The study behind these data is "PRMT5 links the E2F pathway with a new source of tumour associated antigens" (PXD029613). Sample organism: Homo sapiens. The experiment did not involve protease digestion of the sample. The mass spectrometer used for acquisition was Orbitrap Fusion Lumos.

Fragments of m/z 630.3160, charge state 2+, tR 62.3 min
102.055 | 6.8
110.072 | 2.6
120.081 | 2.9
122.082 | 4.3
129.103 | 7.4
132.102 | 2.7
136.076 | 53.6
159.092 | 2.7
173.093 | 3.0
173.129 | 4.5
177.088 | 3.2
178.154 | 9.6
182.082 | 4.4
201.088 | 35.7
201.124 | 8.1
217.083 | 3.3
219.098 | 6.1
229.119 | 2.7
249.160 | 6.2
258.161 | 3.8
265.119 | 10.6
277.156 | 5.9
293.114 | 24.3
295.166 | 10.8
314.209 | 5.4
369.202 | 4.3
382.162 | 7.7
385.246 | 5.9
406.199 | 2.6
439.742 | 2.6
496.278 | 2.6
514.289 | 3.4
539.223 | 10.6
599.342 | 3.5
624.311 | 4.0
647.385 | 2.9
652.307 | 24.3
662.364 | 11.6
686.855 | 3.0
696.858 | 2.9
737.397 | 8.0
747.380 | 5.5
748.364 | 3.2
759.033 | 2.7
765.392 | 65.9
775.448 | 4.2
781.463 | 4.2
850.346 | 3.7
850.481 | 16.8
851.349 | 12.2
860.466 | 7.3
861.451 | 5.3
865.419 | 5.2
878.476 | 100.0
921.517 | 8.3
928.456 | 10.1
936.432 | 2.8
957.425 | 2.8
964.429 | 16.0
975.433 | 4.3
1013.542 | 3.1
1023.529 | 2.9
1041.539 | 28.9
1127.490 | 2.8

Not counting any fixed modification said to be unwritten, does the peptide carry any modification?
Modifications to report: none.

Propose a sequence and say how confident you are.
#1 TADHNLLLYEA	99%

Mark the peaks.
219.098  y2
382.162  y3
173.093  b2
539.223  b5
652.307  b6
765.392  b7
878.476  b8
439.742  b8^2
1041.539  b9
201.088  y2-H2O
747.380  b7-H2O
748.364  b7-NH3
860.466  b8-H2O
861.451  b8-NH3
1023.529  b9-H2O
624.311  a6
737.397  a7
850.481  a8
1013.542  a9
249.160  internal-LY-CO
265.119  internal-YE-CO
277.156  internal-LY
293.114  internal-YE
406.199  internal-LYE
102.055  imm E
110.072  imm H
136.076  imm Y

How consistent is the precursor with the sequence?
Compared with the calculated m/z (630.3170), the error amounts to -1.5 ppm.

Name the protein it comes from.
Transducin beta-like protein 3 (TBL3, Q12788), residues 311 to 321.